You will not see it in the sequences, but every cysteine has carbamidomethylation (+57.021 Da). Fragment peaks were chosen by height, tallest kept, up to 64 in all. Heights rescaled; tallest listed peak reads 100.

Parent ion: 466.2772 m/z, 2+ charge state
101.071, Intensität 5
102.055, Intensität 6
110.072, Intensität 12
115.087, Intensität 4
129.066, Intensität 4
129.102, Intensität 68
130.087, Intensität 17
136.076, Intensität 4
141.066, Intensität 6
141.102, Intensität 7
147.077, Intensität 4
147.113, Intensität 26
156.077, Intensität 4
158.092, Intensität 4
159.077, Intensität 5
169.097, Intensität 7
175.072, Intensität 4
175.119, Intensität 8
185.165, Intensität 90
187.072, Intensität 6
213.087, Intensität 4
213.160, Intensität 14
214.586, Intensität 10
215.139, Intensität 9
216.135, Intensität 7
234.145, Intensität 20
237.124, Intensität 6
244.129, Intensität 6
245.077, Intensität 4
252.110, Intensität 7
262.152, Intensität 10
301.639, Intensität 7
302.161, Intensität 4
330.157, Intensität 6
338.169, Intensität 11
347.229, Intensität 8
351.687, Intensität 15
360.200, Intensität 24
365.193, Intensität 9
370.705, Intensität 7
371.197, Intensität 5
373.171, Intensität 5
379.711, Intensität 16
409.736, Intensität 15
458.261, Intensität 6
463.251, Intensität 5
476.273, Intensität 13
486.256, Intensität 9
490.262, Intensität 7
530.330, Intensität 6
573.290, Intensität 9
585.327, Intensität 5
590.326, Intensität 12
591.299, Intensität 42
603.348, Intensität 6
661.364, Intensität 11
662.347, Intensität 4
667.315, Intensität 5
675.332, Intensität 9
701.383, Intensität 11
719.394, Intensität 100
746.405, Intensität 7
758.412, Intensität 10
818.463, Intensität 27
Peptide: LVKDELSK (0.99)
Modifications: none
Cleavages seen: 7 of 7
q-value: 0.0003
From protein: Matrix metalloproteinase-18-like (LOC108699276, A0A1L8FB35)
Organism: Xenopus laevis
Explained peaks:
imm E 102.06
y1-H2O 129.10
y1-NH3 130.09
y1 147.11
a2 185.17
b2 213.16
y2-H2O 216.14
y2 234.15
int. KD 244.13
int. DE 245.08
y3 347.23
y6-NH3²⁺ 351.69
y6²⁺ 360.20
int. KDE 373.17
y7²⁺ 409.74
y4-H2O 458.26
y4 476.27
int. KDEL 486.26
y5-H2O 573.29
b5 585.33
y5 591.30
y6-H2O 701.38
y6 719.39
y7 818.46

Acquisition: Organism(s): Xenopus laevis. The sample: material: calvaria bone (frontoparietal); time: stage NF60 (metamorphic tadpole). Proteolysis was carried out with trypsin. Fragmentation by HCD; spectra measured on Q Exactive HF-X.